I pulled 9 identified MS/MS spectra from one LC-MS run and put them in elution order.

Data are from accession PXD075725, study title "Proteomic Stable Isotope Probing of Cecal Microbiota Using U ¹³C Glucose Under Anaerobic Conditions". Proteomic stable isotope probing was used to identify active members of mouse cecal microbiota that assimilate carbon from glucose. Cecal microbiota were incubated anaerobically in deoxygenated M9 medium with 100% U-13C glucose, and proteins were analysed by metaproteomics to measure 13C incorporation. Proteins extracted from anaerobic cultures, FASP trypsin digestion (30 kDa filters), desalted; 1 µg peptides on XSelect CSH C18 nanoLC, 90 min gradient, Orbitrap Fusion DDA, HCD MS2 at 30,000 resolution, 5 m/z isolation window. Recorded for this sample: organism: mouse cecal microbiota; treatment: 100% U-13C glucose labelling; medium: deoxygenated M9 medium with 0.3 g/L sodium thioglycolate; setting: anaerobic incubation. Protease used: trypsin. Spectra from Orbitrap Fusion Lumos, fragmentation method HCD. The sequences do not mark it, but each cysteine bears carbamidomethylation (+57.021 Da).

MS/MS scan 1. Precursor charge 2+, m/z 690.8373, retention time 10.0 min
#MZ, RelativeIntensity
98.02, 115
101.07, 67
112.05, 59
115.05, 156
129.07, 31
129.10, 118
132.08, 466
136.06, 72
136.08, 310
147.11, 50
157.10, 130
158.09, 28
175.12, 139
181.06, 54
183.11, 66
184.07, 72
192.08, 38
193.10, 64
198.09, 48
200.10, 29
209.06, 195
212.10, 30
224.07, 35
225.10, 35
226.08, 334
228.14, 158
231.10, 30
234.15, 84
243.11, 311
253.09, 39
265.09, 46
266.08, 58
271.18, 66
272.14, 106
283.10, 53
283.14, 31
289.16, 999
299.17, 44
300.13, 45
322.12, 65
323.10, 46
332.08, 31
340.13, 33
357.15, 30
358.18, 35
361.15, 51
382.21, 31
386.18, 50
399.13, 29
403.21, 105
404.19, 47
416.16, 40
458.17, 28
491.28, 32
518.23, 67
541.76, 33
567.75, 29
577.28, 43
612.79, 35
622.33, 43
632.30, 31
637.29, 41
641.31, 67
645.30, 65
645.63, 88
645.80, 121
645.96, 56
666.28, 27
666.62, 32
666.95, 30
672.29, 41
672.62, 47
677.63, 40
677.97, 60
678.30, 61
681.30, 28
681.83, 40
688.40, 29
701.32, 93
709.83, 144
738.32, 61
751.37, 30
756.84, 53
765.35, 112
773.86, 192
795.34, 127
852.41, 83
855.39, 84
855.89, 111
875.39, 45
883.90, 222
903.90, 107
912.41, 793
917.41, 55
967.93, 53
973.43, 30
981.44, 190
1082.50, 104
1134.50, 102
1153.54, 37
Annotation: y1 (147.11) | y2 (234.15) | y4 (491.28) | y5 (622.33) | y6 (751.37) | y7 (852.41) | y9 (1082.50) | y9++ (541.76) | y10 (1153.54) | y10++ (577.28) | y11++ (612.79) | y12++ (641.31) | b2 (157.10) | b3 (228.14) | b4 (299.17) | y12-H2O++ (632.30) | b5-H2O (382.21) | a2 (129.10) | a4 (271.18) | parent-H2O++ (681.83)
First choice: VGAATETEMKESK
Probability: 90%
Close rivals: none found
Calculated monoisotopic mass: 1379.6602 Da
Precursor error: -0.1 ppm
Observed mass: 1379.660 Da

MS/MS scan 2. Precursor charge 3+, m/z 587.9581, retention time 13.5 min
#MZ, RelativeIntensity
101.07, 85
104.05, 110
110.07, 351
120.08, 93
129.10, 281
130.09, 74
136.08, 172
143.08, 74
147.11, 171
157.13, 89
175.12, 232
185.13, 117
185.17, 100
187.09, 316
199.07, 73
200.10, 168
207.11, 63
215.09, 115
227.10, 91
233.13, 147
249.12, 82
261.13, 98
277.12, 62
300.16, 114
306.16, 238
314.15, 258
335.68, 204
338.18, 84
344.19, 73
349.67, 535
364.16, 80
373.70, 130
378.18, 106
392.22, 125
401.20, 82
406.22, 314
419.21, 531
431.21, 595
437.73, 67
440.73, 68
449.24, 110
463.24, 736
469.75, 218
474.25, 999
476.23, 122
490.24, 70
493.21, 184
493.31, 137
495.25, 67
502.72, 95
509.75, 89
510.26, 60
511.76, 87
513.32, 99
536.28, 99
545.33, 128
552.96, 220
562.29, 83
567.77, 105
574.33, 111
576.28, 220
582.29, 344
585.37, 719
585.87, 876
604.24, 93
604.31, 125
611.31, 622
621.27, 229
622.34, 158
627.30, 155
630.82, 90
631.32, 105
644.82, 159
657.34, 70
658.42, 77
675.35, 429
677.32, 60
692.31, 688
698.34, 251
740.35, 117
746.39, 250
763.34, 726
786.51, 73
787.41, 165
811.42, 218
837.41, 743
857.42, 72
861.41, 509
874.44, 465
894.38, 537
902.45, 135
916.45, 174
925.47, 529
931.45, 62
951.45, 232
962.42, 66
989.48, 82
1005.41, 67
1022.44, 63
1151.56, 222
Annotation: y1 (175.12) | y2 (306.16) | y4 (474.25) | y5 (611.31) | y6 (740.35) | y7 (837.41) | y7++ (419.21) | y8 (951.45) | y8++ (476.23) | b4 (490.24) | b5 (627.30) | b5++ (314.15) | b6 (698.34) | b6++ (349.67) | b7 (811.42) | b7++ (406.22) | b8 (925.47) | b8++ (463.24) | b9++ (511.76) | b10 (1151.56) | b10++ (576.28) | b11++ (644.82) | b10-NH3++ (567.77) | parent-NH3+++ (582.29) | internal PEH (364.16) | imm. M (104.05) | imm. H (110.07) | imm. F (120.08)
First choice: AFRDHALNPEHPAMR
Probability: 99%
Close rivals: none found
Calculated monoisotopic mass: 1760.8529 Da
Precursor error: -0.2 ppm
Observed mass: 1760.852 Da

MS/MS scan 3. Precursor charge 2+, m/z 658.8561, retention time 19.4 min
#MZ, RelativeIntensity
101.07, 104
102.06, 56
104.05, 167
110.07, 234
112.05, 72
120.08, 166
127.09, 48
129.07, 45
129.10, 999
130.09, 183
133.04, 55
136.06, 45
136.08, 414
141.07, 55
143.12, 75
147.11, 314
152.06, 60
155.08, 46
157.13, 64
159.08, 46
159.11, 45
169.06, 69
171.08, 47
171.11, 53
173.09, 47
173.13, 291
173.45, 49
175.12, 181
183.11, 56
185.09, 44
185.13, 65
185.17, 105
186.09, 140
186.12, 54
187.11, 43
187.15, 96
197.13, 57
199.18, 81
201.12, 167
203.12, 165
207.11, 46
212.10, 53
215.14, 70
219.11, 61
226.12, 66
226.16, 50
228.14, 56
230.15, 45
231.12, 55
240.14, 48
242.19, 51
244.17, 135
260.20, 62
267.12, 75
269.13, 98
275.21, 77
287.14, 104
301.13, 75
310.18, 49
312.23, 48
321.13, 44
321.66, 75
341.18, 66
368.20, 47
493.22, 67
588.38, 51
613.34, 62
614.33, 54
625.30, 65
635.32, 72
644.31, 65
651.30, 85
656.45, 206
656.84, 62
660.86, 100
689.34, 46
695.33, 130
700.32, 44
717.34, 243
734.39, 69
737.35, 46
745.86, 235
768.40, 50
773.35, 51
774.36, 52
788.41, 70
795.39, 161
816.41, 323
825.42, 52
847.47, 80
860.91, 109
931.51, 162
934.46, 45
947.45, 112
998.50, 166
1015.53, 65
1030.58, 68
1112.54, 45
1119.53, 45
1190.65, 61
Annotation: y1 (147.11) | y2 (275.21) | y5 (588.38) | y8 (931.51) | y9 (1030.58) | b2 (186.09) | b3 (287.14) | y1-H2O (129.10) | y1-NH3 (130.09) | y11-H2O++ (614.33) | b2-NH3 (169.06) | b3-H2O (269.13) | b4-H2O (368.20) | imm. E (102.06)
First choice: ANTVDDIAEIKK
Probability: 90%
Close rivals: none found
Calculated monoisotopic mass: 1315.6983 Da
Precursor error: -0.5 ppm
Observed mass: 1315.698 Da

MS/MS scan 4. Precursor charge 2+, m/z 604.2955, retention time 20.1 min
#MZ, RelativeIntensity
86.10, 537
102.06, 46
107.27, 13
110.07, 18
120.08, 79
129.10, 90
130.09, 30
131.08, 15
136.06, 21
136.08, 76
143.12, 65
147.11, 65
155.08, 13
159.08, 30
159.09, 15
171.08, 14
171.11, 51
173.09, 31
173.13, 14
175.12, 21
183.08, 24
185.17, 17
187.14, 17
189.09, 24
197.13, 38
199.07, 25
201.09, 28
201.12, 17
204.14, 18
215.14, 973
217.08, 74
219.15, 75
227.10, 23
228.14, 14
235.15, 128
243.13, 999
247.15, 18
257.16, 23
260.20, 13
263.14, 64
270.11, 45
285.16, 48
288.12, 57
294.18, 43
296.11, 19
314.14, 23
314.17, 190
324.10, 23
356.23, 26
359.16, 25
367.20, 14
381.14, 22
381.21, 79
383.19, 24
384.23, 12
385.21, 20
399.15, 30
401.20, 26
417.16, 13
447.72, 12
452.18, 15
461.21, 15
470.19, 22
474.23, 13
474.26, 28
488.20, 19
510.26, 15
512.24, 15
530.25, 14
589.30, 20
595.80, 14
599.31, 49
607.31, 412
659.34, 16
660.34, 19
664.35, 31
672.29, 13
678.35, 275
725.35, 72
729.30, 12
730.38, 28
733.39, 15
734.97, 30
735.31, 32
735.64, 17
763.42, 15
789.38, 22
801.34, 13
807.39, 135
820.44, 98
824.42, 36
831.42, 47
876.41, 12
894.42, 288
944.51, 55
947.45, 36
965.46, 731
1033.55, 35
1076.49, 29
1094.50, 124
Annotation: y1 (147.11) | y2 (294.18) | y3 (381.21) | y4 (510.26) | y5 (607.31) | y6 (678.35) | y7 (807.39) | y8 (894.42) | y8++ (447.72) | y9 (965.46) | y10 (1094.50) | b2 (243.13) | b3 (314.17) | b4 (401.20) | b5 (530.25) | y1-H2O (129.10) | y1-NH3 (130.09) | y5-H2O (589.30) | y6-H2O (660.34) | y7-H2O (789.38) | y8-H2O (876.41) | y9-H2O (947.45) | y9-H2O++ (474.23) | y10-H2O (1076.49) | b4-H2O (383.19) | b5-H2O (512.24) | a2 (215.14) | internal AS-CO (131.08) | internal AS (159.08) | internal EA-CO (173.09) | internal EA-H2O (183.08) | internal SE-CO (189.09) | internal SE-H2O (199.07) | internal EA (201.09) | internal SE (217.08) | internal PE (227.10) | internal EAS-H2O (270.11) | internal EAS (288.12) | internal PES (314.14) | internal ASEA (359.16) | internal EASE (417.16) | internal PESF (461.21) | imm. L/I (86.10) | imm. E (102.06) | imm. F (120.08)
First choice: IEASEAPESFK
Probability: 99%
Close rivals: none found
Calculated monoisotopic mass: 1206.5768 Da
Precursor error: -0.3 ppm
Observed mass: 1206.576 Da

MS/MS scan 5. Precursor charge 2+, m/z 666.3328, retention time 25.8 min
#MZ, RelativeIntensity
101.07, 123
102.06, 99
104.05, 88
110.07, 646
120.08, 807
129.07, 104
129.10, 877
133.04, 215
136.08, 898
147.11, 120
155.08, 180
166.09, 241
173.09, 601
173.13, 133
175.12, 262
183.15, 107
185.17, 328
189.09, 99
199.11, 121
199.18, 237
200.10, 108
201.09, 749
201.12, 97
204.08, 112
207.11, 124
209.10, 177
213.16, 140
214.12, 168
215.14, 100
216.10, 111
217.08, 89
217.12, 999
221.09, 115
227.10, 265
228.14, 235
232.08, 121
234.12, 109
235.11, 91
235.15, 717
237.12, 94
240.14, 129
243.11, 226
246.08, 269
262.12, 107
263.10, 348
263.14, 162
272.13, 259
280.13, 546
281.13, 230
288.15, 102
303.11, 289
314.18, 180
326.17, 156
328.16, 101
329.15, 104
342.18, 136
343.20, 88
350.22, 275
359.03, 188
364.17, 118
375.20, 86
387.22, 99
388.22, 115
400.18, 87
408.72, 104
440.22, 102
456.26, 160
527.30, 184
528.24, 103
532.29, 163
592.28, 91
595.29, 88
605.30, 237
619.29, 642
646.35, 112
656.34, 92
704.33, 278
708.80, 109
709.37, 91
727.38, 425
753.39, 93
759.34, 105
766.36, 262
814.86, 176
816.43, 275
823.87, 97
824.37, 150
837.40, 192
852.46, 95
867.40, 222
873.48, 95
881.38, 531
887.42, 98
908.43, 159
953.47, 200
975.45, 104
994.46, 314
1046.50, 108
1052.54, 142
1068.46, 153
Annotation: y1 (166.09) | y2 (280.13) | y5 (605.30) | b2 (201.09) | b3 (272.13) | b4 (329.15) | b5 (400.18) | b6 (528.24) | b7 (656.34) | b8 (727.38) | b10 (953.47) | b11 (1052.54) | y2-H2O (262.12) | y2-NH3 (263.10) | b8-H2O (709.37) | a2 (173.09) | internal AGA (200.10) | internal PEV (326.17) | internal AGAQ (328.16) | internal PEVN (440.22) | imm. Q (101.07) | imm. E (102.06) | imm. F (120.08)
First choice: AEAGAQKAPEVNF
Probability: 99%
Close rivals: none found
Calculated monoisotopic mass: 1330.6517 Da
Precursor error: -0.5 ppm
Observed mass: 1330.651 Da

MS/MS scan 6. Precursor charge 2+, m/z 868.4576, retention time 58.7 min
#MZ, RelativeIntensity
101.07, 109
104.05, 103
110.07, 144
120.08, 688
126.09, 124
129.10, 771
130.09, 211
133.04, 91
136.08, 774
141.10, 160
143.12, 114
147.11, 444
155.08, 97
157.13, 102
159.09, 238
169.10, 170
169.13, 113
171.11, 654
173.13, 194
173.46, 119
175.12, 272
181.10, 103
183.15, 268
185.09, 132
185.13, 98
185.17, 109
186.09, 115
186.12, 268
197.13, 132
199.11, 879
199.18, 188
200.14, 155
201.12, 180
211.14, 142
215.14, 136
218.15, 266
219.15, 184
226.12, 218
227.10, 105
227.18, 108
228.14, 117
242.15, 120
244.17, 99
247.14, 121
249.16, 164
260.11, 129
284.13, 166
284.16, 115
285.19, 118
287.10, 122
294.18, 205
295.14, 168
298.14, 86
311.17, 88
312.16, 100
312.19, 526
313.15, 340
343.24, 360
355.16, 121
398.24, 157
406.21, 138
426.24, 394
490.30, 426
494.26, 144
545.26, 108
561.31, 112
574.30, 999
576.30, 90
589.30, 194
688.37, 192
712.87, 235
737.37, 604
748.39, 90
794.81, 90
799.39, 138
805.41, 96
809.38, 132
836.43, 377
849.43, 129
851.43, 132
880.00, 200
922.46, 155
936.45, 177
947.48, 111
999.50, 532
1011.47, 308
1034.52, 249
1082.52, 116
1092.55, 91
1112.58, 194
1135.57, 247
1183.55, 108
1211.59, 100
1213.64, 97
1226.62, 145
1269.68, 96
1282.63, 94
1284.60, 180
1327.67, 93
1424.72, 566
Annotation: y1 (147.11) | y2 (218.15) | y4 (406.21) | y6 (574.30) | y7 (737.37) | y8 (836.43) | y9 (999.50) | y10 (1112.58) | y11 (1226.62) | y12 (1327.67) | y13 (1424.72) | y13++ (712.87) | b2 (199.11) | b3 (312.19) | y1-H2O (129.10) | y1-NH3 (130.09) | y2-H2O (200.14) | y2-NH3 (201.12) | b2-H2O (181.10) | b3-H2O (294.18) | a2 (171.11) | internal PAG (226.12) | internal AGM (260.11) | internal PTN-H2O (295.14) | internal PTN (313.15) | internal IPTN (426.24) | internal PTNLY (589.30) | internal PTNLYV (688.37) | imm. M (104.05) | imm. Y (136.08)
First choice: TPIPTNLYVYPAGMAK
Probability: 99%
Close rivals: none found
Calculated monoisotopic mass: 1734.9015 Da
Precursor error: -0.5 ppm
Observed mass: 1734.901 Da

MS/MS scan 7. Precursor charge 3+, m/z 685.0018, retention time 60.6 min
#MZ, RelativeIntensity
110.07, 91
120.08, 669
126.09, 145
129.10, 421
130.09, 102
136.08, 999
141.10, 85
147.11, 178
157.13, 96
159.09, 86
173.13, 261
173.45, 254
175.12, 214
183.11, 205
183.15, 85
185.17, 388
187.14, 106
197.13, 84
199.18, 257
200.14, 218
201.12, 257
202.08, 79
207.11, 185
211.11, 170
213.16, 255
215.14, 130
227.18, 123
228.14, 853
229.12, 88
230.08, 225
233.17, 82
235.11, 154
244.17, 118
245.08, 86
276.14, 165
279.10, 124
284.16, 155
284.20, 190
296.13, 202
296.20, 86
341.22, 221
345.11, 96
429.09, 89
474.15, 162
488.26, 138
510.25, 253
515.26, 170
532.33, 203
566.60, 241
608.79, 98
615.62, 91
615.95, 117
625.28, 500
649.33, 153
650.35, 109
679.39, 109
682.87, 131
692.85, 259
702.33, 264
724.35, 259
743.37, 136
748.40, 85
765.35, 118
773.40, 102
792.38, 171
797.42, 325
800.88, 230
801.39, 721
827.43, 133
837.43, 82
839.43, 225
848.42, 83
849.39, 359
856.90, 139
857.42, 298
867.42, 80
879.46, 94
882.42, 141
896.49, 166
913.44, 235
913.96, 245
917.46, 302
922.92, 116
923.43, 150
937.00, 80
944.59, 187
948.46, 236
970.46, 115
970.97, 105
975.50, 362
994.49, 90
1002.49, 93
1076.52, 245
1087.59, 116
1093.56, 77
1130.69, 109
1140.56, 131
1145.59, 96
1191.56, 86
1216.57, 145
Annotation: y1 (175.12) | y4 (510.25) | y5 (625.28) | y6 (724.35) | y14++ (792.38) | y15++ (856.90) | y16++ (913.44) | y17++ (970.46) | b2 (228.14) | b3 (341.22) | b2-NH3 (211.11) | a2 (200.14) | imm. F (120.08)
First choice: LNLETAKEESDVVDFGMR
Probability: 90%
Close rivals: none found
Calculated monoisotopic mass: 2051.9834 Da
Precursor error: +0.1 ppm
Observed mass: 2051.984 Da

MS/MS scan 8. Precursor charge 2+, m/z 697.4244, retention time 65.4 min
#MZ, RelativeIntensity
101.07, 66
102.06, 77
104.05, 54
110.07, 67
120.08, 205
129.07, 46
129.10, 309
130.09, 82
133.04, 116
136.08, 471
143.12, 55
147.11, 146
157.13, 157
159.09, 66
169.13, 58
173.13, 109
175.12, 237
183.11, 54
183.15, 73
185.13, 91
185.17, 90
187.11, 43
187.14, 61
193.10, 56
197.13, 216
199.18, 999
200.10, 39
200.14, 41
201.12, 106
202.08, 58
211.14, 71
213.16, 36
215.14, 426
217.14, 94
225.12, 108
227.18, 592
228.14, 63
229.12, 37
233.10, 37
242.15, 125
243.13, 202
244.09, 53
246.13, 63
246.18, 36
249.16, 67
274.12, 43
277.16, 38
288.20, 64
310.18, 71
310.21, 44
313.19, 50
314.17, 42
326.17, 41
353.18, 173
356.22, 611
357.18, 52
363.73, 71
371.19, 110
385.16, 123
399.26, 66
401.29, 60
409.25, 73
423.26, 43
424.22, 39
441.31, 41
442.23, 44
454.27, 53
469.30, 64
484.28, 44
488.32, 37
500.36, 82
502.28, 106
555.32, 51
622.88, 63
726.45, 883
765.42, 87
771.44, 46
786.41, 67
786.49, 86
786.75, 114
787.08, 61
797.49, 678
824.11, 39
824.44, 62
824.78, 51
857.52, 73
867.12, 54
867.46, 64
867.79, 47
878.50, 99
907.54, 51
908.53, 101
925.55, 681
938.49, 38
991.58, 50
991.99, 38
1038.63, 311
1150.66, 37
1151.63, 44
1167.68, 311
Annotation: y1 (175.12) | y2 (288.20) | y3 (401.29) | y4 (500.36) | y6 (726.45) | y6++ (363.73) | y7 (797.49) | y8 (925.55) | y9 (1038.63) | y10 (1167.68) | b2 (227.18) | b3 (356.22) | b4 (469.30) | y8-H2O (907.54) | y8-NH3 (908.53) | y8-H2O++ (454.27) | y10-NH3 (1150.66) | a2 (199.18) | a4 (441.31) | internal VI-CO (185.17) | internal QA (200.10) | internal EV-CO (201.12) | internal VI (213.16) | internal IE-CO (215.14) | internal IE-H2O (225.12) | internal EV (229.12) | internal IQ (242.15) | internal IE (243.13) | internal IQA (313.19) | internal PEV (326.17) | internal EIQ-H2O (353.18) | internal EIQ (371.19) | internal EIQA (442.23) | internal IEIQ (484.28) | imm. Q (101.07) | imm. E (102.06)
First choice: LIEIQAPEVILR
Probability: 99%
Close rivals: none found
Calculated monoisotopic mass: 1392.8341 Da
Precursor error: +0.1 ppm
Observed mass: 1392.834 Da

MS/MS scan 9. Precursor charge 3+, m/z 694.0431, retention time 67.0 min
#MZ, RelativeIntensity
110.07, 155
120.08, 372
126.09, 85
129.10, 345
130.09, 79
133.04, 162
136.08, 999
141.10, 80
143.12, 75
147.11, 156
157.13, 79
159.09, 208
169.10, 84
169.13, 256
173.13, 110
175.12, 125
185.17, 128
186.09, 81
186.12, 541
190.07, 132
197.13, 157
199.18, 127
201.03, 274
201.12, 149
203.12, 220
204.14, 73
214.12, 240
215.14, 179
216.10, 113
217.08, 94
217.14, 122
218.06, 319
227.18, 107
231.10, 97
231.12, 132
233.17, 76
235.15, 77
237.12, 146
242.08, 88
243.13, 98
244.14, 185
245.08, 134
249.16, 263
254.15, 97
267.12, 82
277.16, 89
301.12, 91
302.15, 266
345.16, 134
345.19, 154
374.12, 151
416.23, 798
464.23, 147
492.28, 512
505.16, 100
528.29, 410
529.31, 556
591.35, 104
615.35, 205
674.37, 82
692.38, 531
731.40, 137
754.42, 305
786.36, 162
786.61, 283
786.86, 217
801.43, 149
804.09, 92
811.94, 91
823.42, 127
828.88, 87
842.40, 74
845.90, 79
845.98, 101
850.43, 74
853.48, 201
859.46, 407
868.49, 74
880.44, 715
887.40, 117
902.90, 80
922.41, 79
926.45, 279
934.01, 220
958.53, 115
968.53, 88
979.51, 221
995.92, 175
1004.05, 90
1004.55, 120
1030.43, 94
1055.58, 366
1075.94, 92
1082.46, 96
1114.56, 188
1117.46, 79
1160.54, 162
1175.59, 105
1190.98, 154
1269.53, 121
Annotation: y1 (147.11) | y4 (492.28) | y5 (591.35) | y6 (754.42) | y7 (853.48) | y14++ (811.94) | y15++ (868.49) | y16++ (934.01) | b2 (214.12) | b3 (345.16) | b10 (1114.56) | y1-H2O (129.10) | y1-NH3 (130.09) | a2 (186.12) | internal MIG (302.15) | imm. F (120.08) | imm. Y (136.08)
First choice: NVMIGIKNDEIVYVPFTK
Probability: 99%
Close rivals: none found
Calculated monoisotopic mass: 2079.1074 Da
Precursor error: +0.0 ppm
Observed mass: 2079.107 Da